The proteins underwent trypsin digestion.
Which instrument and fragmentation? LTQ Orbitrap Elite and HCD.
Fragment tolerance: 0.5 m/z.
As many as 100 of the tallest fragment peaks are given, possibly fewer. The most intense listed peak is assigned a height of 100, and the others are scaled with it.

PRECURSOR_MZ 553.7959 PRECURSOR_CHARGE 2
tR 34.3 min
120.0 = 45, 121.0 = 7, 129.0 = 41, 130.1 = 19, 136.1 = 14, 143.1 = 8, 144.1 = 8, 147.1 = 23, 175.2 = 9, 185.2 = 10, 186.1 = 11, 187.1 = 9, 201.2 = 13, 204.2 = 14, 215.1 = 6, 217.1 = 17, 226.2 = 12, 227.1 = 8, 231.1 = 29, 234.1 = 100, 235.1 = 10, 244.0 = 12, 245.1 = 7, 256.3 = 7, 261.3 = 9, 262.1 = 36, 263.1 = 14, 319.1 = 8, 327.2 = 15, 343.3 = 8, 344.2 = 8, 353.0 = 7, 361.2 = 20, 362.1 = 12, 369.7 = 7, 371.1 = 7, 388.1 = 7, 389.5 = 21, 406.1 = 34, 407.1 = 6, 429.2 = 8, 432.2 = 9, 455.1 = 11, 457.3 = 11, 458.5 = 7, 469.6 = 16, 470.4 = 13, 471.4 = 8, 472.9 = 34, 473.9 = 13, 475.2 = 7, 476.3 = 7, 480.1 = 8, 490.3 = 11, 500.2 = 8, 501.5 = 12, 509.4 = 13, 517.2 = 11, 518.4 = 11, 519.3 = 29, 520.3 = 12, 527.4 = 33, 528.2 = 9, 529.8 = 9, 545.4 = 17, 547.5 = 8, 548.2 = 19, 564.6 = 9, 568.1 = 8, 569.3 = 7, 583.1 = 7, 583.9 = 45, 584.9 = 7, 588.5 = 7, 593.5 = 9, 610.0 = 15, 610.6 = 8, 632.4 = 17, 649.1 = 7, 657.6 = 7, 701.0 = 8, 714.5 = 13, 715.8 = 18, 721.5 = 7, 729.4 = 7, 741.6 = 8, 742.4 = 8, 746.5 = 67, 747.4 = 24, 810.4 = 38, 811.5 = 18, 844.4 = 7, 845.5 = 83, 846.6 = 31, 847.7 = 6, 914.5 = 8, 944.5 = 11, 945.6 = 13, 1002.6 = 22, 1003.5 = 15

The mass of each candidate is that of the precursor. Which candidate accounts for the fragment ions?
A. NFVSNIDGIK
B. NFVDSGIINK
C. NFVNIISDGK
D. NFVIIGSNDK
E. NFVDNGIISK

Choose C, NFVNIISDGK.

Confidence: high
What each peak is:
147.1  y1
204.2  y2
319.1  y3
406.1  y4
519.3  y5
632.4  y6
746.5  y7
845.5  y8
262.1  b2
361.2  b3
475.2  b4
129.0  y1-H2O
388.1  y4-H2O
729.4  y7-NH3
244.0  b2-H2O
343.3  b3-H2O
344.2  b3-NH3
457.3  b4-H2O
234.1  a2
120.0  imm. F
407.1  y4 M+1
520.3  y5 M+1
747.4  y7 M+1
846.6  y8 M+1